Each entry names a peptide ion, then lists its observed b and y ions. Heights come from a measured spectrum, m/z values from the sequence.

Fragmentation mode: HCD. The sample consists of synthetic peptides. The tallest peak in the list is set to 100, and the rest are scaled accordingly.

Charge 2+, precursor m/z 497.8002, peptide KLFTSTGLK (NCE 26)
147.11:26.5 "y1"
242.19:28.6 "b2"
260.20:4.1 "y2"
317.22:6.1 "y3"
389.25:6.1 "b3"
418.27:4.1 "y4"
505.30:10.2 "y5"
606.35:22.4 "y6"
735.40:8.2 "b7"
753.41:100.0 "y7"
848.49:12.2 "b8"
866.50:71.4 "y8"

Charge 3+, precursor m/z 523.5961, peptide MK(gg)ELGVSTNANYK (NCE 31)
147.11:9.0 "y1"
310.18:15.0 "y2"
337.17:3.0 "b5(2+)"
355.68:7.0 "y6(2+)"
374.19:7.0 "b2"
424.22:16.0 "y3"
430.22:6.0 "b7(2+)"
477.24:4.0 "y9(2+)"
495.26:32.0 "y4"
503.23:9.0 "b3"
609.30:75.0 "y5"
616.31:14.0 "b4"
673.33:100.0 "b5"
710.35:53.0 "y6"
772.40:35.0 "b6"
797.38:93.0 "y7"
859.43:4.0 "b7"
896.45:4.0 "y8"
953.47:3.0 "y9"

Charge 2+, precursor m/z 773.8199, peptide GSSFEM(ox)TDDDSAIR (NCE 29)
145.06:5.0 "b2"
175.12:27.0 "y1"
232.09:8.0 "b3"
288.20:11.0 "y2"
359.24:11.0 "y3"
379.16:3.0 "b4"
446.27:42.0 "y4"
446.70:1.0 "y8(2+)"
508.20:5.0 "b5"
520.22:8.0 "y9(2+)"
561.30:30.0 "y5"
584.74:6.0 "y10(2+)"
655.24:2.0 "b6"
658.28:9.0 "y11(2+)"
676.33:36.0 "y6"
701.79:3.0 "y12(2+)"
791.35:53.0 "y7"
892.40:100.0 "y8"
1039.44:61.0 "y9"
1168.48:43.0 "y10"
1315.55:7.0 "y11"
1402.58:2.0 "y12"

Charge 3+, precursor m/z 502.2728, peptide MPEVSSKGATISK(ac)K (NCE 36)
147.11:24.0 "y1"
229.10:7.0 "b2"
317.22:40.0 "y2"
358.14:16.0 "b3"
404.25:71.0 "y3"
437.77:19.0 "y8(2+)"
457.21:2.0 "b4"
481.29:14.0 "y9(2+)"
517.33:29.0 "y4"
524.80:41.0 "y10(2+)"
574.34:53.0 "y11(2+)"
618.38:39.0 "y5"
638.86:37.0 "y12(2+)"
687.39:45.0 "y13(2+)"
689.42:16.0 "y6"
746.44:100.0 "y7"
874.54:21.0 "y8"
961.57:20.0 "y9"
1048.60:36.0 "y10"
1147.67:16.0 "y11"
1276.71:6.0 "y12"

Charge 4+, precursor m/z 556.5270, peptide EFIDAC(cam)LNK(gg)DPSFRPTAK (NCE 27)
147.11:4.0 "y1"
277.12:10.0 "b2"
452.26:100.0 "y8(2+)"
458.91:4.0 "y11(3+)"
496.60:2.0 "y12(3+)"
509.77:8.0 "y9(2+)"
549.95:14.0 "y13(3+)"
573.63:18.0 "y14(3+)"
611.97:45.0 "y15(3+)"
630.84:12.0 "y10(2+)"
649.66:16.0 "y16(3+)"
687.86:35.0 "y11(2+)"
719.42:3.0 "y6"
744.40:34.0 "y12(2+)"
824.42:22.0 "y13(2+)"
859.94:13.0 "y14(2+)"
903.50:14.0 "y8"
917.45:12.0 "y15(2+)"